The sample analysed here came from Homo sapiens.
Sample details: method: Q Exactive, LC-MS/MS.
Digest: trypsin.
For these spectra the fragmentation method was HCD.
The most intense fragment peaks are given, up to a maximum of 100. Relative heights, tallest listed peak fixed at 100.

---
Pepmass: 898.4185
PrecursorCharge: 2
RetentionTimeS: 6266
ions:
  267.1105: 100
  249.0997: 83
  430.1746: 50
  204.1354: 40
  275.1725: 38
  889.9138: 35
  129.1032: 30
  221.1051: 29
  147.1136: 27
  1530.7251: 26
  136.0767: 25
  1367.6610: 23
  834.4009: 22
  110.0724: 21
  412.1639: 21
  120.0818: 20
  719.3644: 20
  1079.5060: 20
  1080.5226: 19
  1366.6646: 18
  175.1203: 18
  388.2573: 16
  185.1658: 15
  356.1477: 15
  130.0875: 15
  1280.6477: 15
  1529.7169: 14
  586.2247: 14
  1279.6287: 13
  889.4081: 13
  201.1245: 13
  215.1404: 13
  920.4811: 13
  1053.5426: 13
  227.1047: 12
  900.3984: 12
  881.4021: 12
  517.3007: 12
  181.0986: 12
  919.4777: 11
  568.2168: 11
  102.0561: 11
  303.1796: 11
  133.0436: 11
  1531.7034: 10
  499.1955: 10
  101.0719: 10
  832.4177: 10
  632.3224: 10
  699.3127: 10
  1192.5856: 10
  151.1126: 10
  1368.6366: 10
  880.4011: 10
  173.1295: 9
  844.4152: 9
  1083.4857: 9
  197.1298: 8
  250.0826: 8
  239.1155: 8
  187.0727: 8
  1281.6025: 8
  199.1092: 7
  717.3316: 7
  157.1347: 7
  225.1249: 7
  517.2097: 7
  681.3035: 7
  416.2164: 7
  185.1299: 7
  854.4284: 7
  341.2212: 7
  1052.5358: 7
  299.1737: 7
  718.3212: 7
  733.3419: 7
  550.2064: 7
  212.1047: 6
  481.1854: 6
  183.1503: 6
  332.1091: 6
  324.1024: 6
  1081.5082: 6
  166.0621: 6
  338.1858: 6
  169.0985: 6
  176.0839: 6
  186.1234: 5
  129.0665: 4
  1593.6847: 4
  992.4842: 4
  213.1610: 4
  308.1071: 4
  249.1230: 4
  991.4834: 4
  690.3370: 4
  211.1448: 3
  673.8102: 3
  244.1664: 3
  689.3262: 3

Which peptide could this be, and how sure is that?
EHYSSLC(cam)SLSDQ(deam)LAGK (99%)

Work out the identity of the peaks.
mz,ion
101.0719,AG-28 internal
102.0561,a1
110.0724,immonium H
129.0665,AG internal
129.1032,y1-18
130.0875,y1-17
133.0436,immonium C(cam)
136.0767,immonium Y
147.1136,y1
157.1347,LA-28 internal
173.1295,SL-28 internal
185.1299,LA internal
186.1234,y2-18
201.1245,SL internal
204.1354,y2
239.1155,a2
249.0997,b2-18
267.1105,b2
275.1725,y3
332.1091,SDQ(deam) internal
388.2573,y4
412.1639,b3-18
430.1746,b3
499.1955,b4-18
517.2097,b4
517.3007,y5
586.2247,b5-18
632.3224,y6
689.3262,a6
699.3127,b6-18
717.3316,b6
719.3644,y7
889.4081,parent-18^2
919.4777,y9
920.4811,y9 isotope
1079.5060,y10
1192.5856,y11
1279.6287,y12
1366.6646,y13
1367.6610,y13 isotope
1529.7169,y14
1530.7251,y14 isotope

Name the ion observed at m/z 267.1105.
The ion b2 gives the peak at m/z 267.1105; it corresponds to the first 2 residues (EH), charge 1+.